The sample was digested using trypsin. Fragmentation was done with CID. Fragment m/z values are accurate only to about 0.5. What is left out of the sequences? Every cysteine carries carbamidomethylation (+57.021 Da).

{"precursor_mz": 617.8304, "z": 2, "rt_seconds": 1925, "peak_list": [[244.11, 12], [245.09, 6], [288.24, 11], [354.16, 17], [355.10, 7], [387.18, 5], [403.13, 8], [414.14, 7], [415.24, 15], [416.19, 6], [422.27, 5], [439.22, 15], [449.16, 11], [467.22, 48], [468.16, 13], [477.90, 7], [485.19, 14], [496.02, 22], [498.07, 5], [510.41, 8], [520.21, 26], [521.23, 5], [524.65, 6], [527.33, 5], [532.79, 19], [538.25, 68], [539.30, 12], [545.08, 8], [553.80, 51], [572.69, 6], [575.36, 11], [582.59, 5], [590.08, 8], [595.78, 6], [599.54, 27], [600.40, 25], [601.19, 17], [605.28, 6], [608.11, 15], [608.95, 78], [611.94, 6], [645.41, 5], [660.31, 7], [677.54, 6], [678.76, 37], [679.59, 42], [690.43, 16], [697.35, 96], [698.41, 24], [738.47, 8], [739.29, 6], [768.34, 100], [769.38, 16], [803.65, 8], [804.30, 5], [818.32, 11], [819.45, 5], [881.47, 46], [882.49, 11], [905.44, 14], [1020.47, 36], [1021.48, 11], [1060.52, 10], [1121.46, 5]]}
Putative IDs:
* AGPGAIAPDAPAAR (99%)
PTMs: none; Mass error: -0.3 ppm; Matched intensity: 57%; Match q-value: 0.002; Precursor neutral mass: 1233.646 Da; Cleavage: one end was not made by the enzyme; Order not fixed by the main ion series: A1-G2, P3-A5, P8-D9, P11-A13
Peak annotations:
- 414.14: y(4)
- 485.19: y(5)
- 697.35: y(7)
- 768.34: y(8)
- 881.47: y(9)
- 553.80: y(12)++
- 354.16: b(5)
- 467.22: b(6)
- 538.25: b(7)
- 1060.52: b(13)
- 449.16: b(6)-H2O
- 520.21: b(7)-H2O
- 439.22: a(6)
- 608.95: parent-H2O++
- 468.16: b(6) iso1
- 521.23: b(7)-H2O iso1
- 539.30: b(7) iso1
- 698.41: y(7) iso1
- 769.38: y(8) iso1
- 882.49: y(9) iso1